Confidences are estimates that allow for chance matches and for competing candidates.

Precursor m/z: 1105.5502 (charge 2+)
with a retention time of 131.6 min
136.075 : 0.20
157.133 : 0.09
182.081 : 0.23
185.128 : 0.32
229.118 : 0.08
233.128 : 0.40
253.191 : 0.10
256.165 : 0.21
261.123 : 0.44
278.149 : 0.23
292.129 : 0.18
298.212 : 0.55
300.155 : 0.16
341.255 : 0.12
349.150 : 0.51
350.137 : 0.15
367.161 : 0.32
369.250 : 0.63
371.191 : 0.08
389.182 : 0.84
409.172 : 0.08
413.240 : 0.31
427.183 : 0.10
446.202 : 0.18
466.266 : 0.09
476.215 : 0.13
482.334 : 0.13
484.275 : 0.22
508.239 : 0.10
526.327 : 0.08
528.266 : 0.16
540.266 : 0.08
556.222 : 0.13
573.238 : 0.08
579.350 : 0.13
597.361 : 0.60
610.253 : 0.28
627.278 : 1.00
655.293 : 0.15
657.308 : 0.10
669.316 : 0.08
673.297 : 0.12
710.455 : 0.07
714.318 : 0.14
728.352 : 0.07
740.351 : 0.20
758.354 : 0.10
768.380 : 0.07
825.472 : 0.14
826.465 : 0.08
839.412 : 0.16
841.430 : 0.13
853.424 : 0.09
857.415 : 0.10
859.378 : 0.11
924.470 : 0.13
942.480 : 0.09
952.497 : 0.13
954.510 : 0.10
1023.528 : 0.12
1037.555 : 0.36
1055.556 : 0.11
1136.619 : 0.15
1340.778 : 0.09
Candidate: LAIALDLDETVLDNSPYQGY, probability 99%
Modified residues: none
Chemical formula: C99H152N22O35
Matched intensity: 70%
Backbone bonds with an ion: 11 of 19
Neutral mass: 2209.086 Da
Fragment matches:
  136.075 imm. Y
  157.133 a2
  182.081 y1
  185.128 b2
  229.118 int. LD
  233.128 int. PY-CO
  256.165 int. AIA
  261.123 int. PY
  292.129 int. YQ
  298.212 b3
  300.155 int. ALD
  341.255 a4
  349.150 y3-H2O
  350.137 y3-NH3
  367.161 y3
  369.250 b4
  389.182 int. PYQ
  413.240 int. IALD
  446.202 int. PYQG
  476.215 int. SPYQ
  482.334 b5
  579.350 b6-H2O
  597.361 b6
  610.253 y5-NH3
  627.278 y5
  825.472 b8
  954.510 b9
  1037.555 b10-H2O
  1055.556 b10
  1136.619 b11-H2O

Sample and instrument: Organism(s): Staphylococcus aureus. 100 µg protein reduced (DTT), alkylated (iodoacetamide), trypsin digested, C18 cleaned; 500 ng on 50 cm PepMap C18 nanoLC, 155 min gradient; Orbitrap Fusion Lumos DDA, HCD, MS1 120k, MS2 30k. Protease used: trypsin. Measurements were performed with Orbitrap Fusion Lumos as the instrument.